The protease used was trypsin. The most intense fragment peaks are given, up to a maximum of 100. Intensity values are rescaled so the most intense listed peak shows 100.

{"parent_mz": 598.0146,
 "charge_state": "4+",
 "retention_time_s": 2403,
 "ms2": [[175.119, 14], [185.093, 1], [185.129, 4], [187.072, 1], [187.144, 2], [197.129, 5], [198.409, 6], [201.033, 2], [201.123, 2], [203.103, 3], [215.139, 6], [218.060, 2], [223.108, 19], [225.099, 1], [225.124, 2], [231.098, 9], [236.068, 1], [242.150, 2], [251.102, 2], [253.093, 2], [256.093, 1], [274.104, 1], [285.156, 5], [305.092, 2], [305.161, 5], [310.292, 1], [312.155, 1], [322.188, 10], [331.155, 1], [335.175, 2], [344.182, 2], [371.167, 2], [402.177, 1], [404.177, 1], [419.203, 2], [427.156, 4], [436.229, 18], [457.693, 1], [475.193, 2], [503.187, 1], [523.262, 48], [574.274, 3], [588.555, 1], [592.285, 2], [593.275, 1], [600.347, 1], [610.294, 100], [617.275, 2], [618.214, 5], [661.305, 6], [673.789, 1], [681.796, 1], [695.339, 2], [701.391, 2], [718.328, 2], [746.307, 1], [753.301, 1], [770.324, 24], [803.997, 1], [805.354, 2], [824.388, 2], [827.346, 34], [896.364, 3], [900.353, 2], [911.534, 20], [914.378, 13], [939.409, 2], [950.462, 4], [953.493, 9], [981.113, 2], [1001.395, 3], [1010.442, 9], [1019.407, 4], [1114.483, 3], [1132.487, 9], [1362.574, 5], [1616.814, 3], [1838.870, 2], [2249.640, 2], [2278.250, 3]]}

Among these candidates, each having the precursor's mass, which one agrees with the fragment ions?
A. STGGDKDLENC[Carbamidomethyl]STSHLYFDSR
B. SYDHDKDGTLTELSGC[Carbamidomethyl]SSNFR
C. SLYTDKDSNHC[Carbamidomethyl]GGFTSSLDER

Answer: B
Match counts for b and y ions: 1 for A, 18 for B and 2 for C.

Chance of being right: 99%
Peak annotations:
610.294  y(5)
523.262  y(4)
827.346  y(7)
770.324  y(6)
223.108  a(2)
436.229  y(3)
175.119  y(1)
914.378  y(8)
322.188  y(2)
1132.487  b(10)
1010.442  y(9)-NH3
231.098  internal TE
215.139  internal TL
305.161  y(2)-NH3
1362.574  b(12)
618.214  b(5)
197.129  internal TL-H2O
1019.407  b(9)
1001.395  b(9)-H2O
203.103  internal TE-CO
1114.483  b(10)-H2O
896.364  y(8)-H2O
475.193  a(4)
419.203  y(3)-NH3
305.092  internal SGC[Carbamidomethyl]
592.285  y(5)-H2O
187.144  internal TL-CO
344.182  internal LTE
251.102  b(2)
201.123  internal LS
617.275  b(11)²⁺
253.093  internal DH
900.353  b(8)-H2O
218.060  internal GC[Carbamidomethyl]
753.301  y(6)-NH3
681.796  b(12)²⁺
256.093  internal DGT-H2O
746.307  b(6)
274.104  internal DGT
503.187  b(4)
457.693  y(8)²⁺
225.099  internal DH-CO